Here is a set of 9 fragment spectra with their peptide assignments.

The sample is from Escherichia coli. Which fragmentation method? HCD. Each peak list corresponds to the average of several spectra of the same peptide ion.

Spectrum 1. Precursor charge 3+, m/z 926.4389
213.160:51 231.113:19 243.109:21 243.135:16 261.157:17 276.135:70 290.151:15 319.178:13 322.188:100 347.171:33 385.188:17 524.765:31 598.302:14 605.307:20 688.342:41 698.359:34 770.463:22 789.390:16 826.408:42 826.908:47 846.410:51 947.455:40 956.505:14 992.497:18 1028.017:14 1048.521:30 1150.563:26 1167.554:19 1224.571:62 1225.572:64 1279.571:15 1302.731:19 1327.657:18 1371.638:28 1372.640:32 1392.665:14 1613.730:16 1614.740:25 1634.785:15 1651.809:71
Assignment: GAFAMGGMAAF(deam)IPSKDEEHNNQVLNK, probability 0.90
Residues whose order the peaks leave open: G1-F3, G6-M8, A10-I12, P13-L24, N25-K26
Marked peaks:
261.157 → y2
1651.809 → y14
826.408 → y14++
992.497 → y17++
1028.017 → y18++
1150.563 → y21++
276.135 → b3
347.171 → b4
1634.785 → y14-NH3
319.178 → a4
290.151 → internal-AFA
826.908 → y14++ iso1

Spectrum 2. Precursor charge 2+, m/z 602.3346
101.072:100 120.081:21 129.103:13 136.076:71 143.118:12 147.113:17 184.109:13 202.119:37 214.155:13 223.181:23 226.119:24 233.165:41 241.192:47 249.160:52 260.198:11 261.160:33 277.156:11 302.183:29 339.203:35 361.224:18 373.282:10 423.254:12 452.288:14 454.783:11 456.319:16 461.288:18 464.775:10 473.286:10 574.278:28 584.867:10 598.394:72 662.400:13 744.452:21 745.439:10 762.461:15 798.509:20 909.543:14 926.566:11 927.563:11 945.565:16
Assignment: VADFVTDPVIK, probability 0.90
Residues whose order the peaks leave open: V1-D7, P8-V9
Marked peaks:
147.113 → y1
260.198 → y2
456.319 → y4
129.103 → y1-H2O
143.118 → a2
120.081 → imm. F

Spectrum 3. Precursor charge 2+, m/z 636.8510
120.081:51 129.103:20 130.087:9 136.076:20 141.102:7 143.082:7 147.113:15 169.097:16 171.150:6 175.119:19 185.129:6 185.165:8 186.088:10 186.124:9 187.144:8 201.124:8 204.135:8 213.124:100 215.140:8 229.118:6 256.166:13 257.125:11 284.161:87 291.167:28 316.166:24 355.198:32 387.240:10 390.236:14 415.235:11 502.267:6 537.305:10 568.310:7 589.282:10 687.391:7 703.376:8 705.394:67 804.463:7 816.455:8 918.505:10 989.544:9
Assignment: (fo)-IAAANVPAFVSGK, probability 0.99
Residues whose order the peaks leave open: I1-A2, P7-A8
Marked peaks:
147.113 → y1
204.135 → y2
291.167 → y3
390.236 → y4
537.305 → y5
705.394 → y7
804.463 → y8
918.505 → y9
989.544 → y10
213.124 → b2
284.161 → b3
355.198 → b4
568.310 → b6
129.103 → y1-H2O
130.087 → y1-NH3
186.124 → y2-H2O
185.129 → a2
256.166 → a3
141.102 → internal-PA-CO
143.082 → internal-AA
169.097 → internal-PA
186.088 → internal-AN
257.125 → internal-AAN
316.166 → internal-PAF
415.235 → internal-VPAF
502.267 → internal-PAFVS
120.081 → imm. F

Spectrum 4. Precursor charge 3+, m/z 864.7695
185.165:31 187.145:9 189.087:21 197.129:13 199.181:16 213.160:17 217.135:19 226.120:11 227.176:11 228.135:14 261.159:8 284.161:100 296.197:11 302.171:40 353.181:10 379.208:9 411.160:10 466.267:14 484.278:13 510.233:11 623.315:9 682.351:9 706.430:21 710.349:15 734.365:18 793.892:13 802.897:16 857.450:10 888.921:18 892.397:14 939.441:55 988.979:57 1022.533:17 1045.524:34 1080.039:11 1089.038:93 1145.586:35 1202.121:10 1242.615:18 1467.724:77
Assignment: STLLSLVTGDHPQ(deam)GYSNDLTLFGR, probability 0.90
Residues whose order the peaks leave open: S1-T2, L4-Q13, G14-Y15, S16-D18, L19-L21, F22-R24
Marked peaks:
379.208 → y3
706.430 → y6
1022.533 → y9
1242.615 → y11
189.087 → b2
302.171 → b3
284.161 → b3-H2O
484.278 → b5-H2O
411.160 → internal-TGDH

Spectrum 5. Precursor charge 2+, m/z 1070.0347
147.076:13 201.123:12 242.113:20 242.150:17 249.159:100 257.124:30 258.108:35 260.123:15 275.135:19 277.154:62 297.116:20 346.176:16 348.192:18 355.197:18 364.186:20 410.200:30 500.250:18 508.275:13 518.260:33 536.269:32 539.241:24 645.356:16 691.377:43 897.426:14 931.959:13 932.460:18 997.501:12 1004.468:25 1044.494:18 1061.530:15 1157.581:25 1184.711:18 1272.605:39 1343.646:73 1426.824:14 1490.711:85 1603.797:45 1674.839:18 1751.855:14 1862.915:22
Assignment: YLSTALFADLFTEKELQQ, carrying a sodium ion in place of a proton (+21.982 Da) at an undetermined site, probability 0.99
Marked peaks:
147.076 → y1
275.135 → y2
645.356 → y5
897.426 → y7
1044.494 → y8
1157.581 → y9
1272.605 → y10
1490.711 → y12
1603.797 → y13
1674.839 → y14
1862.915 → y16
931.959 → y16++
277.154 → b2
364.186 → b3
536.269 → b5
1751.855 → b15
257.124 → y2-H2O
258.108 → y2-NH3
346.176 → b3-H2O
518.260 → b5-H2O
249.159 → a2
508.275 → a5
1061.530 → precursor-NH3++
201.123 → internal-LS
242.113 → internal-STA-H2O
242.150 → internal-LQ
260.123 → internal-STA
932.460 → y16++ iso1

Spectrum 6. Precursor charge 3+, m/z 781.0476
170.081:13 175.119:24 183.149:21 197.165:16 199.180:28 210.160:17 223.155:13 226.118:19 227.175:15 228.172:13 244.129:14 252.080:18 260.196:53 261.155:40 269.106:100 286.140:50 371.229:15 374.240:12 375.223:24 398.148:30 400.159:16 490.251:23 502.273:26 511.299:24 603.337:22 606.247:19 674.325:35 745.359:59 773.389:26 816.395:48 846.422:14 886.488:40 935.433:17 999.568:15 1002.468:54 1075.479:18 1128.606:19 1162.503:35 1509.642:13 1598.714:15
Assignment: MHEHATKF(deam)ETEIIFDHINK, probability 0.99
Residues whose order the peaks leave open: M1-H2, H4-A5, T6-T10, F14-D15, N18-K19
Marked peaks:
261.155 → y2
374.240 → y3
511.299 → y4
773.389 → y6
886.488 → y7
999.568 → y8
1128.606 → y9
269.106 → b2
398.148 → b3
606.247 → b5
244.129 → y2-NH3
745.359 → y12-NH3++
400.159 → internal-FDH

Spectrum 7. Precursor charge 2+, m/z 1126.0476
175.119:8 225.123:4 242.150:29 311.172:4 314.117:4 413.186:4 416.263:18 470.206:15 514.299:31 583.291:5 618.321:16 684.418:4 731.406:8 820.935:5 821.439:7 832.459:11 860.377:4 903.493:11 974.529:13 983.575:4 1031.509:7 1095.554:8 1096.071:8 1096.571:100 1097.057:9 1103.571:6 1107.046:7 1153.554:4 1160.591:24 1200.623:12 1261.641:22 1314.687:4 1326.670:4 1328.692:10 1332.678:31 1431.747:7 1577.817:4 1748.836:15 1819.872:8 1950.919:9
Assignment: IQMACC(cam)LVATGEAATISDGLAR, probability 0.99
Residues whose order the peaks leave open: I1-Q2, M3-L7, S17-D18, G19-A21
Marked peaks:
175.119 → y1
416.263 → y4
618.321 → y6
731.406 → y7
832.459 → y8
903.493 → y9
974.529 → y10
1103.571 → y11
1160.591 → y12
1261.641 → y13
1332.678 → y14
1431.747 → y15
242.150 → b2
225.123 → b2-NH3

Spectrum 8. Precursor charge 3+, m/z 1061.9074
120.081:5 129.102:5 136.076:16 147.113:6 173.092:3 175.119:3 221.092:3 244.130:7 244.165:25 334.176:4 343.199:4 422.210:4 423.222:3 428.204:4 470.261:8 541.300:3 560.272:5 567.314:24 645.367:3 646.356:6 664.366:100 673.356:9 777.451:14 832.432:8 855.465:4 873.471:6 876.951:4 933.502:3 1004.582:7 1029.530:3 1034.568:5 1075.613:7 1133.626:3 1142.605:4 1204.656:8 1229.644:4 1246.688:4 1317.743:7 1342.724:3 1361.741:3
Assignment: YGLPEITVSSLSLYTGAILEAN(deam)LLPPPEPK, probability 0.90
Residues whose order the peaks leave open: Y1-G2, P4-E5, T7-V8, S9-L23, P27-E28
Marked peaks:
147.113 → y1
244.165 → y2
470.261 → y4
567.314 → y5
664.366 → y6
777.451 → y7
221.092 → b2
334.176 → b3
560.272 → b5
673.356 → b6
873.471 → b8
129.102 → y1-H2O
646.356 → y6-H2O
855.465 → b8-H2O
1029.530 → b10-H2O
1142.605 → b11-H2O
1229.644 → b12-H2O
1342.724 → b13-H2O
645.367 → a6
343.199 → internal-TGAI
136.076 → imm. Y

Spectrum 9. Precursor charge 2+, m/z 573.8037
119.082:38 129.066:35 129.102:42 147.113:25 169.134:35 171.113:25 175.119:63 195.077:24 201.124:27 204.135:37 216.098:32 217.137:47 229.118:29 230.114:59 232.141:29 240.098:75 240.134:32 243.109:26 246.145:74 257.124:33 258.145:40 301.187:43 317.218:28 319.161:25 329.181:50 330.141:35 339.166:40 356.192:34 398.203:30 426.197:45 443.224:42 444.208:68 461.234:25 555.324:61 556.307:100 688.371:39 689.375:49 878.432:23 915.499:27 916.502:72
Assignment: EQATATIIDGK, probability 0.90
Residues whose order the peaks leave open: E1-I8
Marked peaks:
147.113 → y1
204.135 → y2
319.161 → y3
129.102 → y1-H2O
240.098 → b2-H2O
230.114 → a2